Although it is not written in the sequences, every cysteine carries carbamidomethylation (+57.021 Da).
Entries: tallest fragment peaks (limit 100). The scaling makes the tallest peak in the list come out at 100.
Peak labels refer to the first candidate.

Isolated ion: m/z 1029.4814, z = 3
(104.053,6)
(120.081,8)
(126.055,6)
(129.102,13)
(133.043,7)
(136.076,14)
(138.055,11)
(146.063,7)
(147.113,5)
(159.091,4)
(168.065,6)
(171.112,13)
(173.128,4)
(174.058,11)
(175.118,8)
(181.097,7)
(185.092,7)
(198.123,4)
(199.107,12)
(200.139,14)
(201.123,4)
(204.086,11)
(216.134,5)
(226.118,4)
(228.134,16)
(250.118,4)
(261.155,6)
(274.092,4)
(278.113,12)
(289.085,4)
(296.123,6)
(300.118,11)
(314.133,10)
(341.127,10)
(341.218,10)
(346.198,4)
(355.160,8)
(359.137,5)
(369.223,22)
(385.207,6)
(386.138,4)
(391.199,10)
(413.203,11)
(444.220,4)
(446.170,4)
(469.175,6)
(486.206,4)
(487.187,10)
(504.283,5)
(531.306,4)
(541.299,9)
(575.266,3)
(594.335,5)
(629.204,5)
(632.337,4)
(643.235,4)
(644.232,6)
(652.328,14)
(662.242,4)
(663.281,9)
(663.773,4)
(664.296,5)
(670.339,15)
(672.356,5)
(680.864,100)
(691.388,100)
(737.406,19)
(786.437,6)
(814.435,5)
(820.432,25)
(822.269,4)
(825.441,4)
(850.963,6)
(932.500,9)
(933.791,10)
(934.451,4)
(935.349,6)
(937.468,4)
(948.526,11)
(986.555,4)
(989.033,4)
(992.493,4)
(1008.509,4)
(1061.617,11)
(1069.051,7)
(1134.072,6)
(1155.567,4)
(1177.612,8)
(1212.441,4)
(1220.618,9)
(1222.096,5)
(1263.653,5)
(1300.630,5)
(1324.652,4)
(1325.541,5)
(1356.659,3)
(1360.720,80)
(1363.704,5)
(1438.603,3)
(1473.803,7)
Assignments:
175.118,y1
369.223,y3
594.335,y5
691.388,y6
346.198,y6²⁺
820.432,y7
948.526,y8
1061.617,y9
531.306,y9²⁺
632.337,y11²⁺
1360.720,y12
680.864,y12²⁺
1473.803,y13
737.406,y13²⁺
850.963,y15²⁺
932.500,y16²⁺
989.033,y17²⁺
1069.051,y18²⁺
1220.618,y21²⁺
1300.630,y22²⁺
174.058,b1
289.085,b2
386.138,b3
487.187,b4
672.356,y12-NH3²⁺
469.175,b4-H2O
629.204,b5-H2O
146.063,a1
171.112,int PT-CO
181.097,int PT-H2O
185.092,int PS
198.123,int PQ-CO
199.107,int PT
200.139,int NL-CO
226.118,int PQ
228.134,int NL
250.118,int YN-CO
278.113,int YN
296.123,int DPT-H2O
300.118,int PSD
314.133,int DPT
341.127,int PTC-H2O
341.218,int NLI
359.137,int PTC
391.199,int IYN
413.203,int IPSD
446.170,int PTCS
504.283,int IYNL
541.299,int PSDLK
662.242,int PTCSSE
670.339,int PSDLKE
104.053,imm(M)
133.043,imm(C(cam))
136.076,imm(Y)
First choice: [Acetyl]-MDPTCSSECIYNLIPSDLKEPPQPPR
ID confidence: 0.99
Theoretical neutral mass: 3085.4195 Da | Error: +0.9 ppm | Backbone bonds with an ion: 19 of 25 | Neutral mass: 3085.422 Da | Order taken from the database: S6-E8, N12-L13, S16-D17, P22-Q23

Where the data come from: The sample was prepared from Homo sapiens. Sample details: material: ejaculated spermatozoa. Proteins were cut into peptides with trypsin. Frag. method: HCD.